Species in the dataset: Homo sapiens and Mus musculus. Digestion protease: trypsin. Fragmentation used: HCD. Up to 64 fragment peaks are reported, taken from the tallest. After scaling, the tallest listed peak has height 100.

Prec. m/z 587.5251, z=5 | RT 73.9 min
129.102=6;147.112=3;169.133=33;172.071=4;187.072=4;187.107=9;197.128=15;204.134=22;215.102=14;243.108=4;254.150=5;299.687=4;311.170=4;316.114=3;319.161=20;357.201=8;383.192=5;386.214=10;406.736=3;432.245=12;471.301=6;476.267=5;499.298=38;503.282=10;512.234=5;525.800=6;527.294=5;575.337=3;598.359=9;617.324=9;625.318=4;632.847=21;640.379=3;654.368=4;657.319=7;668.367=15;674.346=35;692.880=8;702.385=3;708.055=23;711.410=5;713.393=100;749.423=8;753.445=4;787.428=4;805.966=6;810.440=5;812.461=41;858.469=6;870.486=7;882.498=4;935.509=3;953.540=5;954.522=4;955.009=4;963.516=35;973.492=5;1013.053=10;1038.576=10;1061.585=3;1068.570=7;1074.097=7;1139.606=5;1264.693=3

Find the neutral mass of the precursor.
2932.589 Da, which is the difference m/z − 1.00728 multiplied by 5.

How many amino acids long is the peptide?
29 residues long.

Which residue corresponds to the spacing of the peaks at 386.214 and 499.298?
The match is leucine or isoleucine (L/I): gap 113.084, residue mass 113.084.

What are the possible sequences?
RTGAIVDVPVGEELLGRVVDALGNAIDGK (0.99)

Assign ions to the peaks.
{"147.112": "y1", "204.134": "y2", "319.161": "y3", "432.245": "y4", "503.282": "y5", "617.324": "y6", "674.346": "y7", "787.428": "y8", "858.469": "y9", "973.492": "y10", "692.880": "y14^2", "749.423": "y15^2", "805.966": "y16^2", "870.486": "y17^2", "963.516": "y19^2", "1013.053": "y20^2", "1061.585": "y21^2", "708.055": "y21^3", "386.214": "b4", "499.298": "b5", "299.687": "b6^2", "713.393": "b7", "357.201": "b7^2", "812.461": "b8", "406.736": "b8^2", "1038.576": "b20^2", "1074.097": "b21^2", "129.102": "y1-H2O", "187.107": "y2-NH3", "657.319": "y7-NH3", "955.009": "y19-NH3^2", "471.301": "a5", "169.133": "int(VP-CO)", "172.071": "int(GN)", "187.072": "int(GE)", "197.128": "int(VP)", "215.102": "int(VD)", "243.108": "int(GNA)", "254.150": "int(PVG)", "316.114": "int(GEE)", "383.192": "int(PVGE)", "512.234": "int(PVGEE)", "625.318": "int(PVGEEL)"}

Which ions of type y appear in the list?
y1, y2, y3, y4, y5, y6, y7, y8, y9, y10, y14, y15, y16, y17, y19, y20 and y21.

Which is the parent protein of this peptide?
ATP synthase F(1) complex subunit alpha, mitochondrial (ATP5F1A, P25705, Homo sapiens), residues 133 to 161 (not unique: other genes encoding it, 1).

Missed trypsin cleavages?
2, C-terminal to R1 and R17.

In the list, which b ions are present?
b4, b5, b6, b7, b8, b20 and b21.